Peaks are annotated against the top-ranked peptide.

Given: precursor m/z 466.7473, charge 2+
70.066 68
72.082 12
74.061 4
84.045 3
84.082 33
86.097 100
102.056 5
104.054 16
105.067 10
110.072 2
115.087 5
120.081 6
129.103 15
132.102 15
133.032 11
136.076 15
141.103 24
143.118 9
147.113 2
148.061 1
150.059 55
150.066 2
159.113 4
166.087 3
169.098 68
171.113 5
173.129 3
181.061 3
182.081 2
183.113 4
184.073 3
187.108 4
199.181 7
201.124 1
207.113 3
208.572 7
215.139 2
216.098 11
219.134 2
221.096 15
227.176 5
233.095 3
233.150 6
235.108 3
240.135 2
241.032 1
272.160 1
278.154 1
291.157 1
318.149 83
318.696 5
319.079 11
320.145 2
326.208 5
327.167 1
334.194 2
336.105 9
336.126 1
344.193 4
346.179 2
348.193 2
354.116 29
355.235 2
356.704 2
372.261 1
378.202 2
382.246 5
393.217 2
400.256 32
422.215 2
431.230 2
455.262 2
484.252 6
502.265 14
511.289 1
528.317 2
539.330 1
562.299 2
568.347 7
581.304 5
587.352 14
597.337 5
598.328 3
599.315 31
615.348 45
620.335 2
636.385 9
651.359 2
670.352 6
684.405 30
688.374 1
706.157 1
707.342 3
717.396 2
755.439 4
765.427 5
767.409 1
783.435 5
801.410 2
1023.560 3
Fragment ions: 150.059 [y1 +M], 221.096 [y2 +A], 318.149 [y3 +P], 717.396 [y7], 216.098 [b2 +SQ], 344.193 [b3 +K], 431.230 [b4 +S], 502.265 [b5 +A], 615.348 [b6 +I], 356.704 [b7 2+ +P], 783.435 [b8 +A], 327.167 [b3-NH3], 207.113 [b4-H2O 2+], 484.252 [b5-H2O], 597.337 [b6-H2O], 348.193 [b7-NH3 2+], 765.427 [b8-H2O], 587.352 [a6], 755.439 [a8], 141.103 [int. PA-CO], 169.098 [int. PA], 272.160 [int. SAI], 400.256 [int. KSAI], 70.066 [imm P], 84.045 [imm Q-NH3], 84.082 [imm K-NH3], 86.097 [imm L/I], 104.054 [imm M]
Potential peptides: {"SQKSAIPAM": "99%"}
Chemical formula: C39H69N11O13S
Calculated mass: 931.4797 Da
Mass error: +0.4 ppm
Intensity explained: 62%
Bonds covered: 7 of 8
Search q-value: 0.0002
Protein: KN motif and ankyrin repeat domain-containing protein 1 (KANK1, Q14678)
Neutral mass: 931.480 Da

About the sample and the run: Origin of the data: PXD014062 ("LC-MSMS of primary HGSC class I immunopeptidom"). The biological source of the sample is Homo sapiens. The sample: material: ovarian tumor tissue; clinical group: high-grade serous ovarian carcinoma; extract: MHC class I immunoprecipitated peptides (W6/32). Keep in mind that nobody digested this sample with a protease before measuring it. Source instrument: Q Exactive HF.